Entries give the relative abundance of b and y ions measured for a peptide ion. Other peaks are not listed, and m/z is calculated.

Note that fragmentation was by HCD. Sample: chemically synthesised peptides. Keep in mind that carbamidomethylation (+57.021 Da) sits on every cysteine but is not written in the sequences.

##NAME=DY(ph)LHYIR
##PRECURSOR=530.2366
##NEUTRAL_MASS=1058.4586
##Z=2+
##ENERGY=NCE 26
mass	rel. int.	Annotation
175.12	39	y1
288.20	33	y2
294.67	13	y4++
351.21	30	y5++
359.06	99	b2
451.27	100	y3
472.15	22	b3
472.72	46	y6++
588.33	99	y4
609.21	51	b4
701.41	44	y5
772.27	20	b5
885.35	18	b6
END

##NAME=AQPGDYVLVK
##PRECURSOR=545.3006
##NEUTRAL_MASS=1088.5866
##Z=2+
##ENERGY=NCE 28
mass	rel. int.	Annotation
147.11	2	y1
200.10	36	b2
359.27	2	y3
445.75	78	y8++
621.40	3	y5
736.42	1	y6
793.45	6	y7
890.50	100	y8
END

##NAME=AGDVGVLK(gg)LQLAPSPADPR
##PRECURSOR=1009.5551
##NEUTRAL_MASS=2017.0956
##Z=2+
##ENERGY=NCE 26
mass	rel. int.	Annotation
244.09	2	b3
272.17	100	y2
343.16	2	b4
387.20	3	y3
400.18	3	b5
484.28	1	b9++
499.25	11	b6
555.29	10	y5
612.34	10	b7
642.32	3	y6
739.37	63	y7
760.43	5	y13++
809.97	2	y14++
810.41	35	y8
838.48	7	y15++
854.47	16	b8
888.01	4	y16++
923.49	14	y9
945.53	1	y17++
967.56	14	b9
1051.55	20	y10
1095.62	10	b10
1164.64	25	y11
1208.70	17	b11
1279.74	35	b12
1406.78	12	y12
1463.82	3	b14
1519.86	10	y13
1675.95	3	y15
1746.94	13	b17
END

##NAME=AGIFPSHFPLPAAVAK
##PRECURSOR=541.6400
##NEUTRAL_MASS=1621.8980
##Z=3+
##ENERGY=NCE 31
mass	rel. int.	Annotation
129.07	7	b2
147.11	11	y1
218.15	16	y2
242.15	36	b3
278.68	11	y6++
317.22	7	y3
383.74	3	y8++
388.26	7	y4
389.22	2	b4
459.29	3	y5
525.81	21	y10++
556.35	59	y6
569.32	11	y11++
617.85	61	y12++
669.43	3	y7
691.39	65	y13++
710.36	3	b7
766.48	100	y8
776.44	14	y15++
857.43	8	b8
913.55	33	y9
1137.64	7	y11
1164.62	3	b11
1234.69	3	y12
1235.66	3	b12
END